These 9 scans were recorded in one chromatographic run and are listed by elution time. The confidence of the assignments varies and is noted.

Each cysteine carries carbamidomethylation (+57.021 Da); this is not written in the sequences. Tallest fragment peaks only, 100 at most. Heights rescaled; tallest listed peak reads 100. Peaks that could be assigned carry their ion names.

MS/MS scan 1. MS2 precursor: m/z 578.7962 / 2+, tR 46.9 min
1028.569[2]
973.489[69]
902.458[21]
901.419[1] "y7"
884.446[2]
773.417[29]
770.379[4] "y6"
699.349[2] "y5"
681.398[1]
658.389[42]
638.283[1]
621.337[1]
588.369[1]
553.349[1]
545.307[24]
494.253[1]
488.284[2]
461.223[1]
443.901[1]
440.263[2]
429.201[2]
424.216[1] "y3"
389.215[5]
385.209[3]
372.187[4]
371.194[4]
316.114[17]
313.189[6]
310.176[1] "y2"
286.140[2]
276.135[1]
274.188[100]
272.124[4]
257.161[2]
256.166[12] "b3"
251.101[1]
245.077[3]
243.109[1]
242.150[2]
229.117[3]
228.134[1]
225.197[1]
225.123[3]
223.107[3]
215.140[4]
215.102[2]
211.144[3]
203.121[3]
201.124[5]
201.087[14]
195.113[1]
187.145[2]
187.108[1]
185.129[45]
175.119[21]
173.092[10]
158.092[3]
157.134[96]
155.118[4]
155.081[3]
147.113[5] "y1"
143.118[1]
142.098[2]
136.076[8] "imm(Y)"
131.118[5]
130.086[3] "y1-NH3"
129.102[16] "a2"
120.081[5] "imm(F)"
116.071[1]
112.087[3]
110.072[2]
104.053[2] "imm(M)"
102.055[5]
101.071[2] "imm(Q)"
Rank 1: GVVMAFQNYK
Match confidence: 90%
Elemental formula: C53H81N13O14S | Monoisotopic mass: 1155.5747 Da | Cleavages seen: 6 of 9
Another precursor seems to contribute: AIAEDLGVDVR/2 at m/z 579.31, with 175.119: y1; 185.129: b2; 274.188: y2; 385.209: b4; 389.215: y3; 488.284: y4; 545.307: y5; 658.389: y6; 773.417: y7; 902.458: y8; 973.489: y9

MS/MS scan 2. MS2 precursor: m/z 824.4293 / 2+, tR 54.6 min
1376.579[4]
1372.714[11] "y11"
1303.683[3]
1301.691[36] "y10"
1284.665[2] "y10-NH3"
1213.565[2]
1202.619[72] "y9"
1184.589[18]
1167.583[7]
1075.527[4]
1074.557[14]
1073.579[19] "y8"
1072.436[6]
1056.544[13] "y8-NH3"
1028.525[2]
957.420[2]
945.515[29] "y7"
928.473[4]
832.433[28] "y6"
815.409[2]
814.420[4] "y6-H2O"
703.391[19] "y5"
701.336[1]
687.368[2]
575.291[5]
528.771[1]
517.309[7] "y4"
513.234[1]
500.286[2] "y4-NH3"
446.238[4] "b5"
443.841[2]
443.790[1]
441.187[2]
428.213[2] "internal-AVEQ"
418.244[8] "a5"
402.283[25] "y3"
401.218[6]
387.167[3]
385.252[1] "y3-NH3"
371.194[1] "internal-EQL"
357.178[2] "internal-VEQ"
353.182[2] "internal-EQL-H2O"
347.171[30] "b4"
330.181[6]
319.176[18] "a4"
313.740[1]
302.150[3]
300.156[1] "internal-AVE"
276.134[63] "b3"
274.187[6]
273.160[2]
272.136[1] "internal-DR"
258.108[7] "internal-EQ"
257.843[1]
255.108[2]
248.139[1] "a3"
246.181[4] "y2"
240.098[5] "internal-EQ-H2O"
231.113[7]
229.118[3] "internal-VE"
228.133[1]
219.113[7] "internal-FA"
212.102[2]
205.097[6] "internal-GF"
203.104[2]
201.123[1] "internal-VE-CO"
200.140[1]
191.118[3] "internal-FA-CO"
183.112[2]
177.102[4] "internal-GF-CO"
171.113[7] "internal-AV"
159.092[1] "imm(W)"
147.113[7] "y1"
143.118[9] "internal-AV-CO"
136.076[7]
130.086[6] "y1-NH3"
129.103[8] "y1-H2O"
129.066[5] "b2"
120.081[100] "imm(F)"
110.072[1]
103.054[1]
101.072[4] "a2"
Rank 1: AGFAVEQLEWDRVK
Match confidence: 99%
Elemental formula: C75H114N20O22 | Monoisotopic mass: 1646.8417 Da | Cleavages seen: 12 of 13

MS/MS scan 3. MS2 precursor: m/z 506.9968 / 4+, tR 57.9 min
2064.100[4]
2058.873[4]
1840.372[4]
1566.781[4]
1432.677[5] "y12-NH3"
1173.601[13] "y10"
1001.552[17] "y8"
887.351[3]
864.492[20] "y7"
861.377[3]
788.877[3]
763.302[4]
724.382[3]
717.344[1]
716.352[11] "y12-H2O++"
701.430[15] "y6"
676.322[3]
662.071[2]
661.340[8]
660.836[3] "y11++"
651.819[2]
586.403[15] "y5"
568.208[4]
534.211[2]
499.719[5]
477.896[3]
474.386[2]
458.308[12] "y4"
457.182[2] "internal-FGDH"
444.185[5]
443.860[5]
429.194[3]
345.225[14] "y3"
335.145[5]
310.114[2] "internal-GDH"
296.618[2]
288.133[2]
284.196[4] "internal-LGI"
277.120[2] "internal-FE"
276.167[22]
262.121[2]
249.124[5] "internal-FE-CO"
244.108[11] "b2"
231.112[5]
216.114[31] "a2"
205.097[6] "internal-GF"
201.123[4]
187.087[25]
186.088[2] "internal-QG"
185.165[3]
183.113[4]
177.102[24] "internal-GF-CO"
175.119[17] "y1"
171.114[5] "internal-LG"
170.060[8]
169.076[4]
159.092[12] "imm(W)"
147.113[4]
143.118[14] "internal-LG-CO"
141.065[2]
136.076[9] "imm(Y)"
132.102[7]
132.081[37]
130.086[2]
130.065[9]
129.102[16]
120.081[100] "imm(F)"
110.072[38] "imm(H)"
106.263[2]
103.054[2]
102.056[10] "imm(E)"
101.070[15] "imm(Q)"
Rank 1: GWQGFEFGDHYDKLGIR
Match confidence: 98%
Elemental formula: C94H129N25O26 | Monoisotopic mass: 2023.9541 Da | Cleavages seen: 10 of 16

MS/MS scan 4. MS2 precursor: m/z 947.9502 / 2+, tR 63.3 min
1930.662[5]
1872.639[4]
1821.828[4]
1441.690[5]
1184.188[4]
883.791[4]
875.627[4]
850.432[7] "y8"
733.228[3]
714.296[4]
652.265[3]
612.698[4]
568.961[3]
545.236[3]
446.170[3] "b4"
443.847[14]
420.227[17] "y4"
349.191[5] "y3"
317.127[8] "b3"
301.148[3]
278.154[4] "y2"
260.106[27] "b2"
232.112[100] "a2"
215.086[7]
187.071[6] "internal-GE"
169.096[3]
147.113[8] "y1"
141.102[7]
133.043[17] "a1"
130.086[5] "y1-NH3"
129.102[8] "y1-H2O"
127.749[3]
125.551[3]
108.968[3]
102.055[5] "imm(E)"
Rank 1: CVGEDLASNVTETVAAMK
Match confidence: 90%
Elemental formula: C77H131N21O30S2 | Monoisotopic mass: 1893.8812 Da | Cleavages seen: 8 of 17

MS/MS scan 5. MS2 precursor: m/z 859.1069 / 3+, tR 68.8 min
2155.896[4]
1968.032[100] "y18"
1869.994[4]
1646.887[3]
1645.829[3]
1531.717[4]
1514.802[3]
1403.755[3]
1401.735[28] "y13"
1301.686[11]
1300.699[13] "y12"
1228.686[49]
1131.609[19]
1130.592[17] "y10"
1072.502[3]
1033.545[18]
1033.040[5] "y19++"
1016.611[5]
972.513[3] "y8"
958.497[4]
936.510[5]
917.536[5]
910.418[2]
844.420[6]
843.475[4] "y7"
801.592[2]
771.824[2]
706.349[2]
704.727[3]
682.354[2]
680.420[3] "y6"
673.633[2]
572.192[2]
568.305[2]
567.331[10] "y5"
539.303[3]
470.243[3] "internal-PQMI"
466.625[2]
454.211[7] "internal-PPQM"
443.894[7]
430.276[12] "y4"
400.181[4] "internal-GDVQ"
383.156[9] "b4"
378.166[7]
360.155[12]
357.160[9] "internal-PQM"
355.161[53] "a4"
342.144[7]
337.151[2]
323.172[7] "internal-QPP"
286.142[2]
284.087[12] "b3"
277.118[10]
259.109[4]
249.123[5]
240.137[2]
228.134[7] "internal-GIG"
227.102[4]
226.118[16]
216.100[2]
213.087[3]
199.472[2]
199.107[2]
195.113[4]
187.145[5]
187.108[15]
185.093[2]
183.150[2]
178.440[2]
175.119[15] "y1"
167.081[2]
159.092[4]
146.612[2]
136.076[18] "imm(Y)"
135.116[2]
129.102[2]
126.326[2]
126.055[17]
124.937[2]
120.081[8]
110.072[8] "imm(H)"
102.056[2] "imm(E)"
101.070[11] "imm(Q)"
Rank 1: [Gln->pyro-Glu]-QGDVQPPPQMITGIGTEYIHGVVR
Match confidence: 99%
Elemental formula: C114H179N31O35S | Monoisotopic mass: 2574.2901 Da | Cleavages seen: 13 of 23

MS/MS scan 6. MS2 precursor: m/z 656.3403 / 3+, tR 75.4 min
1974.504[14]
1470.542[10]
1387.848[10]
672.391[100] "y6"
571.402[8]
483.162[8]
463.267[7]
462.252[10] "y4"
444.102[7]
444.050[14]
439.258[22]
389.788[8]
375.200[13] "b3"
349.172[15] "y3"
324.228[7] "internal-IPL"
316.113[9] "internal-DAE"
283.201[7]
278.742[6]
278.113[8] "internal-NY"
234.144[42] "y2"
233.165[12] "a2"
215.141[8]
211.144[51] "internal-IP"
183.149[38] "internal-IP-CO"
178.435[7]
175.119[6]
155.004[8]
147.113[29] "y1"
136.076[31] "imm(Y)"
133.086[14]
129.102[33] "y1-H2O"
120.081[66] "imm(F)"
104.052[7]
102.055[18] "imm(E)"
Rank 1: LFNYTLDAEDIPLLDSK
Match confidence: 90%
Elemental formula: C90H139N19O30 | Monoisotopic mass: 1965.9935 Da | Cleavages seen: 6 of 16

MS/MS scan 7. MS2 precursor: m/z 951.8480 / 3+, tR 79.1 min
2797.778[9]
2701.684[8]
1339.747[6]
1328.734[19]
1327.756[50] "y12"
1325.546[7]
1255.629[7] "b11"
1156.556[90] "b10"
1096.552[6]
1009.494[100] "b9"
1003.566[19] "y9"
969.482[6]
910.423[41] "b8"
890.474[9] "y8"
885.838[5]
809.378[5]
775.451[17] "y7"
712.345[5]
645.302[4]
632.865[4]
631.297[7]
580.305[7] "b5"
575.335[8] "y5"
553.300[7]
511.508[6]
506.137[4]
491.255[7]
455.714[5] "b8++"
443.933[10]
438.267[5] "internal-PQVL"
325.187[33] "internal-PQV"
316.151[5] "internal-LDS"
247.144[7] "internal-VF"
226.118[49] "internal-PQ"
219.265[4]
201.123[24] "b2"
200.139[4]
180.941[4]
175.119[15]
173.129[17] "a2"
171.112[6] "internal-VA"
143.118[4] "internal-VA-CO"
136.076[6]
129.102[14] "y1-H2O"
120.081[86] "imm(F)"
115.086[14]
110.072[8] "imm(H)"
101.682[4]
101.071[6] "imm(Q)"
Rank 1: TVIEHSENVFVAVTPQVLDSLTDVIK
Match confidence: 90%
Elemental formula: C128H209N31O42 | Monoisotopic mass: 2852.5171 Da | Cleavages seen: 11 of 25

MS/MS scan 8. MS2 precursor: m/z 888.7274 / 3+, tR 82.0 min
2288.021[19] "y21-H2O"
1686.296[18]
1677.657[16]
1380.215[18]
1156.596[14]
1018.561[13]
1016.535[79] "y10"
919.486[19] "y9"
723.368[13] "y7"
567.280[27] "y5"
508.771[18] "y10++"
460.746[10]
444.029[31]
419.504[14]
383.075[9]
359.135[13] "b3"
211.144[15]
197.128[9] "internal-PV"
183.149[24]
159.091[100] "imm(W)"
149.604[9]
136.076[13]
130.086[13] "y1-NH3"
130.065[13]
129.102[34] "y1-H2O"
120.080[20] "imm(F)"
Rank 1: DGWAGM[Oxidation]FDEFDM[Oxidation]LTPPVGVAFSDK
Match confidence: 60%

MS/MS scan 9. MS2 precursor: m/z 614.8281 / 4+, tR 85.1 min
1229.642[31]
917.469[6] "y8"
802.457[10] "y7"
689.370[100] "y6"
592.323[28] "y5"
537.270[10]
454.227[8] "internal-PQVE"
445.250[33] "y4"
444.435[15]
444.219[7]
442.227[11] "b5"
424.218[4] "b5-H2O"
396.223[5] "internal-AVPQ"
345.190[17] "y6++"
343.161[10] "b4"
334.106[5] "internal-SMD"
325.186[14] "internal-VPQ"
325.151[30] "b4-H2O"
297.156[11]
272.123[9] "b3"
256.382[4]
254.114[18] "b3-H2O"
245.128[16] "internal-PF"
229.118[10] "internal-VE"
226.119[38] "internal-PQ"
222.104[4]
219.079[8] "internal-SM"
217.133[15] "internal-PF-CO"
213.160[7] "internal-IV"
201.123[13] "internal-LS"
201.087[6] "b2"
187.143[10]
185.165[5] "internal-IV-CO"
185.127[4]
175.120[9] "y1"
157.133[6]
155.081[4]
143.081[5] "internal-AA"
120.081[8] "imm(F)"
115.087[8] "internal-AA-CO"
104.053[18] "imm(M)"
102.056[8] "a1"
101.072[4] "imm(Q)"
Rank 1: EAAAVPQVETIVLSMDLPFAQAR
Match confidence: 90%
Elemental formula: C109H178N28O34S | Monoisotopic mass: 2455.2781 Da | Cleavages seen: 10 of 22

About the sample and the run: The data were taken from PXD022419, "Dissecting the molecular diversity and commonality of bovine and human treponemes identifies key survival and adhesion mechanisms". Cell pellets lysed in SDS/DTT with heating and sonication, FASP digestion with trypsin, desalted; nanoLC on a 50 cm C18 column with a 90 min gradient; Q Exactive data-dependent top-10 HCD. Proteins were cut into peptides with trypsin. Measurements were performed with Q Exactive as the instrument.